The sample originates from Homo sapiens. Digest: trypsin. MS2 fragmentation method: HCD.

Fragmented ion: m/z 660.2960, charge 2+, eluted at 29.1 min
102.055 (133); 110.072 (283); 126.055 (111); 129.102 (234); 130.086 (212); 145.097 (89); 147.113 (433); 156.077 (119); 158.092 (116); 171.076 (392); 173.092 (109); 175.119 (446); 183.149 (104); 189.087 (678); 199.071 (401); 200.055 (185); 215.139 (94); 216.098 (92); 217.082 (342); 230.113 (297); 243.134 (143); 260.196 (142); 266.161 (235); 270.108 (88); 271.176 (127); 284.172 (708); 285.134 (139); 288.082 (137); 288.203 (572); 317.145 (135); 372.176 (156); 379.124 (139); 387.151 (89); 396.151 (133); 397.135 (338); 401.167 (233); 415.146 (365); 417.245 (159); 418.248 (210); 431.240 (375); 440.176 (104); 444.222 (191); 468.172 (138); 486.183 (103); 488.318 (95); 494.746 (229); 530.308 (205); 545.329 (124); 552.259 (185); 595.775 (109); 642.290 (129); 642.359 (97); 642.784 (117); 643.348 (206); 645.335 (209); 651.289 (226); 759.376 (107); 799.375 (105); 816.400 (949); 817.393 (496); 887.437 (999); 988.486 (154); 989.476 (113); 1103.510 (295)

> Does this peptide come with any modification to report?
Yes, modified as follows: deamidation on N3.

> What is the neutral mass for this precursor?
1318.577 Da, calculated as (m/z − 1.00728) × 2.

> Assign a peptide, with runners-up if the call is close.
ESN[+0.9840]TAGNDVFHK (prob. 99%)

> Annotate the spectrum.
147.113: y1 +K; 284.172: y2 +H; 431.240: y3 +F; 530.308: y4 +V; 645.335: y5 +D; 759.376: y6 +N; 816.400: y7 +G; 887.437: y8 +A; 444.222: y8^2; 988.486: y9 +T; 494.746: y9^2; 1103.510: y10 +N[+0.9840]; 552.259: y10^2; 595.775: y11^2 +S; 217.082: b2 +ES; 129.102: y1-H2O; 130.086: y1-NH3; 266.161: y2-H2O; 799.375: y7-NH3; 199.071: b2-H2O; 415.146: b4-H2O; 486.183: b5-H2O; 102.055: a1; 189.087: a2; 651.289: parent-H2O^2; 145.097: int. TA-CO; 173.092: int. TA; 230.113: int. TAG; 285.134: int. FH; 110.072: imm H

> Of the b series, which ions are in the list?
b2.

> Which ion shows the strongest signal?
m/z 887.437 = y8; the last 8 residues (AGNDVFHK), charge 1+.

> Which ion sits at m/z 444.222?
The peak at m/z 444.222 is assigned to y8^2, which represents the last 8 residues (AGNDVFHK), charge 2+.

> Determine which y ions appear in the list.
y1, y2, y3, y4, y5, y6, y7, y8, y9, y10 and y11.